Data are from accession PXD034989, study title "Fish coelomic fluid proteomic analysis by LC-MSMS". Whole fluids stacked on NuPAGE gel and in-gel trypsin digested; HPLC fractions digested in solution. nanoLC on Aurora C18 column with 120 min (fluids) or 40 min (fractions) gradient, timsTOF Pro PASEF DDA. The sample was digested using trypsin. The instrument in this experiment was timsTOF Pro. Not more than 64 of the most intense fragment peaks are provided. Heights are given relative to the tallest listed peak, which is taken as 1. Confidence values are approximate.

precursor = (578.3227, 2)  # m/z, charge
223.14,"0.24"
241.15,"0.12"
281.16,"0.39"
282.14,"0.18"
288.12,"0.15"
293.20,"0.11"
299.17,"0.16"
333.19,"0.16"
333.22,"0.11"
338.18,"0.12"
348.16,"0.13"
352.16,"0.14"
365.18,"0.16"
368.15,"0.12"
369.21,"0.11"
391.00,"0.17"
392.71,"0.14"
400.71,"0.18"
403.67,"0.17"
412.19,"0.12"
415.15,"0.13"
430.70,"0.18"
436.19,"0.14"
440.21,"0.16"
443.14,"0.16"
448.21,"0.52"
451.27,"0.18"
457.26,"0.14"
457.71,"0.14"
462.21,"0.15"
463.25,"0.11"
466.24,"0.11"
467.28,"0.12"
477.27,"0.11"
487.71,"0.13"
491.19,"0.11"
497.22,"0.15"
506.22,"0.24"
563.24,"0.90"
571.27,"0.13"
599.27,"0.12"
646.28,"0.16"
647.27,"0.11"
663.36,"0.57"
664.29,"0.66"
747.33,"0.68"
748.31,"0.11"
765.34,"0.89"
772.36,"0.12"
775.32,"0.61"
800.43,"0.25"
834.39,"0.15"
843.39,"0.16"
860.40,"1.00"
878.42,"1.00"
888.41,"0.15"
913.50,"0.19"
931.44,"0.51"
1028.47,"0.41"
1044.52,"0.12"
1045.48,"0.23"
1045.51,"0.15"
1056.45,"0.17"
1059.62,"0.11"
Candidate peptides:
1. LELHSIQTSK | possible
2. LELHSLQTSK | possible
Fragment matches (best match): 400.71 is y7++, 457.26 is y8++, 463.25 is y4+, 663.36 is y6+, 800.43 is y7+, 913.50 is y8+